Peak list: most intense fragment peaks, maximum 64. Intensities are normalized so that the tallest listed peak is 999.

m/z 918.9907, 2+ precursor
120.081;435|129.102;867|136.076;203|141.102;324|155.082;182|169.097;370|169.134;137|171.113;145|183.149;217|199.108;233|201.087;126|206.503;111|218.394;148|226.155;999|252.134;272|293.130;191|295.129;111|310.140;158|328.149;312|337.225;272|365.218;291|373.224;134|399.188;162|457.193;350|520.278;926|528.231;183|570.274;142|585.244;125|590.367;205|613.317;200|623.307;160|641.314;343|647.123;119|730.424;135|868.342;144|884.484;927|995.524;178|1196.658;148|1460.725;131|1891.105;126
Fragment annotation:
  120.081 imm(F)
  141.102 a2
  155.082 internal-PG
  169.097 b2
  171.113 internal-PT-CO
  199.108 internal-PT
  226.155 internal-PK
  252.134 b3-H2O
  295.129 y2
  310.140 internal-PTE-H2O
  328.149 internal-PTE
  365.218 internal-PGPL
  373.224 internal-PKF
  399.188 b4
  457.193 internal-PTEE
  520.278 y4
  528.231 b5
  570.274 internal-PTEEL
  590.367 internal-PGPLPK
  613.317 a6
  623.307 b6-H2O
  641.314 b6
  884.484 y8
  995.524 y9-NH3
  1196.658 y11
Proposed peptide: APTEELALQPGPLPKFE
Conf.: 0.99
Mods: none
Calculated mass: 1835.9669 Da
Intensity explained: 72%
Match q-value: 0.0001
Peptide ends: one end was not made by the enzyme

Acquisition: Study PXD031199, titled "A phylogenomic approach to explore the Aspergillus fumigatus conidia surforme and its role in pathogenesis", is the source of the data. Experimental condition: material: conidial surface peptides (trypsin shaving); medium: potato dextrose agar. The enzyme used for digestion was trypsin. Acquisition instrument: Q Exactive HF.